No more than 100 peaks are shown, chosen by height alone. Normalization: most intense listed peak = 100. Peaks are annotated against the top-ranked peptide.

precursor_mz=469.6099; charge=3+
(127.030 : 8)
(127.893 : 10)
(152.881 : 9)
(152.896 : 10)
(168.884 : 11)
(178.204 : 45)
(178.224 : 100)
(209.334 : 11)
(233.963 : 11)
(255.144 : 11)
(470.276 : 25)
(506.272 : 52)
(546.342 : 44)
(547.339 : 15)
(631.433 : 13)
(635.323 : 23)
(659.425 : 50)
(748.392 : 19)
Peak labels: 506.272 y4; 635.323 y5; 748.392 y6; 546.342 b4; 659.425 b5; 255.144 y2-NH3; 631.433 a5
Suggested sequence: RIYLILEYAPR [fairly confident]
Precursor error: -0.2 ppm
Share of listed intensity explained: 46%
Cleavages seen: 4 of 10
From protein: Aurora kinase B (AURKB, Q96GD4)
Observed mass: 1405.808 Da

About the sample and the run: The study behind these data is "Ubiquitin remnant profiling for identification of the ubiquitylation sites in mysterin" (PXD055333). The sample was obtained from Homo sapiens. Recorded for this sample: strain: HEK293T; material: cells; genotype: mysterin RING finger and RZ finger mutant (H4014N/H4509A) overexpression; extract: K-ε-GG ubiquitin remnant peptide enrichment. Proteolysis: trypsin. Spectra were recorded on Orbitrap Fusion Lumos using HCD fragmentation.